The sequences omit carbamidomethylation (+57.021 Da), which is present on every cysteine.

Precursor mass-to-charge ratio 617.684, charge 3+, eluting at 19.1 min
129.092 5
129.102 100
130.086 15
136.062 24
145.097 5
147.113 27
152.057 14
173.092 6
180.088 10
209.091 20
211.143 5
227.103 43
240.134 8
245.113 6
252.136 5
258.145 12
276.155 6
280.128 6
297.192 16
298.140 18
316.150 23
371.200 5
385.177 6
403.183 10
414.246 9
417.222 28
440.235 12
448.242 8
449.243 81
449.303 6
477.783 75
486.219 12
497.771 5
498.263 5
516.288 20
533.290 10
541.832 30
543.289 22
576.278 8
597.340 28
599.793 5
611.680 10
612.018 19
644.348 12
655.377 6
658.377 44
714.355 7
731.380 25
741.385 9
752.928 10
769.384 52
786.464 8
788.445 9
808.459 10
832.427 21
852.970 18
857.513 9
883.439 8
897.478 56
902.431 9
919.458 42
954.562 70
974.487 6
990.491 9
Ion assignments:
| m/z | ion |
|---|---|
| 147.113 | y1 |
| 276.155 | y2 |
| 448.242 | y4 |
| 658.377 | y6 |
| 857.513 | y8 |
| 954.562 | y9 |
| 477.783 | y9 2+ |
| 541.832 | y10 2+ |
| 414.246 | b3 |
| 543.289 | b4 |
| 769.384 | b6 |
| 897.478 | b7 |
| 449.243 | b7 2+ |
| 497.771 | b8 2+ |
| 533.290 | b9 2+ |
| 597.340 | b10 2+ |
| 752.928 | b13 2+ |
| 788.445 | b14 2+ |
| 852.970 | b15 2+ |
| 129.102 | y1-H2O |
| 130.086 | y1-NH3 |
| 258.145 | y2-H2O |
| 440.235 | b7-H2O 2+ |
| 741.385 | a6 |
| 611.680 | precursor-H2O 3+ |
| 145.097 | int(TA-CO) |
| 173.092 | int(TA) |
| 209.091 | int(EP-H2O) |
| 211.143 | int(PL) |
| 227.103 | int(EP) |
| 297.192 | int(KPA) |
| 612.018 | precursor-H2O 3+ isotope |
Likeliest peptide: REKEPEKPAKPLTAEK (very strong, 99%)
Elemental formula: C81H139N23O26; Calculated mass: 1850.0262 Da; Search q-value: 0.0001; From protein: Stromal membrane-associated protein 1 (SMAP1, Q8IYB5); Position in protein: 177-192; Protein's organism: Homo sapiens; Precursor neutral mass: 1850.030 Da; Residues the ladder does not order: R1-K3, P5-E6, P11-L12

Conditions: This one is from Homo sapiens. Digestion enzyme: trypsin. The technique used to fragment the peptides was HCD.